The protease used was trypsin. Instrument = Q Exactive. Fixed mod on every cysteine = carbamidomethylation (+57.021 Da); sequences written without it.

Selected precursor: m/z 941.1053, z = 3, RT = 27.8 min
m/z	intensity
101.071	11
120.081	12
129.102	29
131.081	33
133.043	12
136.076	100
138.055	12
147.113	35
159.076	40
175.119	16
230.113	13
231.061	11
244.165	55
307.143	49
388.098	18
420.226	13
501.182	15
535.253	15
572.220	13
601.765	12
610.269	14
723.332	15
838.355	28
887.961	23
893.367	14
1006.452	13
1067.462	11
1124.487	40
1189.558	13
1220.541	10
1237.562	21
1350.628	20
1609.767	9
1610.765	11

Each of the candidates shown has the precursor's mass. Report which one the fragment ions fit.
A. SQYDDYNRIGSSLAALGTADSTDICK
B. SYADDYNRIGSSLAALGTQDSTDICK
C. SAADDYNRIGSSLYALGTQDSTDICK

The answer is C, SAADDYNRIGSSLYALGTQDSTDICK. b and y ions matched: 8 for A, 9 for B and 13 for C.

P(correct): 99%
Annotated peaks: 147.113 is y(1), 307.143 is y(2), 420.226 is y(3), 535.253 is y(4), 723.332 is y(6), 838.355 is y(7), 1067.462 is y(9), 1124.487 is y(10), 159.076 is b(2), 230.113 is b(3), 893.367 is b(8), 1006.452 is b(9), 1350.628 is b(13), 129.102 is y(1)-H2O, 610.269 is b(12)-H2O++, 131.081 is a(2), 231.061 is internal-DD, 101.071 is Q immonium, 133.043 is C(cam) immonium, 136.076 is Y immonium